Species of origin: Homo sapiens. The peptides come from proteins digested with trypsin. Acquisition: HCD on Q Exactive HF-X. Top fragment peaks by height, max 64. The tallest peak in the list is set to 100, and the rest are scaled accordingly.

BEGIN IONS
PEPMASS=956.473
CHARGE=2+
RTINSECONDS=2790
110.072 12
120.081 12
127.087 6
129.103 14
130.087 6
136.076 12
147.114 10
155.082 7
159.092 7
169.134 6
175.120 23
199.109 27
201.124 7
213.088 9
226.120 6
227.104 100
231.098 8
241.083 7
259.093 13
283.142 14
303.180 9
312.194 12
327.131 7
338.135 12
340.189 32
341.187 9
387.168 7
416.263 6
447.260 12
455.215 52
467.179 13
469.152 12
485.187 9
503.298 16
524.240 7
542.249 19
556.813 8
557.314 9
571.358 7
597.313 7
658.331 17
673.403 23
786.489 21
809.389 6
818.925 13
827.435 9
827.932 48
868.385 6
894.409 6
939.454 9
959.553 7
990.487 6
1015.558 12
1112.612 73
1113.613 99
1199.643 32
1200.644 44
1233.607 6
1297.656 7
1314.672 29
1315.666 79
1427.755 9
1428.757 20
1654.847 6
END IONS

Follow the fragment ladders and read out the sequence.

With m/z 956.473 and charge 2+, the precursor has a neutral mass of 1910.931 Da.

From the C-terminus, the y series, with water plus one proton (19.018) as its origin:
y1 175.120: +156.102 = R
y2 303.180: +128.060 = Q
y3 416.263: +113.083 = L/I
y4 503.298: +87.035 = S
y6 673.403: +170.105 = possibly A + V, or G + L/I (order not shown)
y7 786.489: +113.086 = L/I
y 1015.558: +229.069 = possibly D + N (order not shown)
y 1112.612: +97.054 = P
y 1199.643: +87.031 = S
y 1314.672: +115.029 = D
y 1427.755: +113.083 = L/I
From: last y ion; to: whole peptide (MH+); difference: 484.18 = a gap, left open

b ladder from the N-terminus, baseline proton = 1.007:
b2 259.093: +258.086 = perhaps E + E
b4 485.187: +226.094 = possibly E + P (order not shown)

Together the steps give {258.086}{226.094}LDSP{229.069}L{170.105}SLQR, with each open stretch written as its mass. Leu and Ile weigh the same, so both are written L.

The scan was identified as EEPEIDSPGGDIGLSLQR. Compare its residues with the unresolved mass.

- EE: calculated 258.085, observed 258.086
- PE: calculated 226.095, observed 226.094
- GGD: calculated 229.070, observed 229.069
- GL: calculated 170.106, observed 170.105
Total: 1910.922 Da calculated, 1910.931 Da from the precursor.

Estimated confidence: 99%
Peak annotations:
mz,ion
175.12,y1
231.10,a2
241.08,b2-H2O
259.09,b2
303.18,y2
327.13,internal-PGGD
338.14,b3-H2O
340.19,internal-PEI
416.26,y3
455.22,internal-PEID
467.18,b4-H2O
485.19,b4
503.30,y4
542.25,internal-PEIDS
556.81,y11 2+
557.31,y11 2+ 13C
673.40,y6
786.49,y7
818.93,y16-NH3 2+
827.44,y16 2+
1015.56,y10
1112.61,y11
1113.61,y11 13C
1199.64,y12
1200.64,y12 13C
1297.66,y13-NH3
1314.67,y13
1427.76,y14